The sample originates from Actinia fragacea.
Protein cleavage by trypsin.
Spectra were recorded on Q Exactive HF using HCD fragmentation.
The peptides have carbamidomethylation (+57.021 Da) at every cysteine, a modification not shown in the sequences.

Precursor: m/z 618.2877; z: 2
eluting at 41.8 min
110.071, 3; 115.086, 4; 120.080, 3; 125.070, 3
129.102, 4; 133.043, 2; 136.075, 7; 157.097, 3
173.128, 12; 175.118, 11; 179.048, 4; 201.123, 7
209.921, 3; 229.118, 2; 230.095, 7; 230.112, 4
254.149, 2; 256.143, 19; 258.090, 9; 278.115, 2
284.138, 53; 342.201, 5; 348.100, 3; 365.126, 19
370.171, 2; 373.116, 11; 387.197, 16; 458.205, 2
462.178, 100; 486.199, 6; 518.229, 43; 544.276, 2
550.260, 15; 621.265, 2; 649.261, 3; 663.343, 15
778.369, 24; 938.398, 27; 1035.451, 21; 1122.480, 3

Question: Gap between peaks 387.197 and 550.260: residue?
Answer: For a gap of 163.063, the match is tyrosine (Y), with residue mass 163.063.

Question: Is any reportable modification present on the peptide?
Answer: No, nothing to report.

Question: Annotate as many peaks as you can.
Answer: 175.118 is y1 +R, 387.197 is y3 +PD, 550.260 is y4 +Y, 663.343 is y5 +L, 778.369 is y6 +D, 938.398 is y7 +C, 1035.451 is y8 +P, 518.229 is y8^2, 1122.480 is y9 +S, 201.123 is b2 +IS, 458.205 is b4 +PC, 370.171 is y3-NH3, 173.128 is a2, 229.118 is int. DL, 230.095 is int. PC-CO, 258.090 is int. PC, 373.116 is int. PCD, 486.199 is int. PCDL, 649.261 is int. PCDLY, 133.043 is imm. C(cam), 136.075 is imm. Y

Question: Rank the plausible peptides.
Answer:
- ISPCDLYPDR, probability 0.99

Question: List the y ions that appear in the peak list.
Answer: y1, y3, y4, y5, y6, y7, y8 and y9.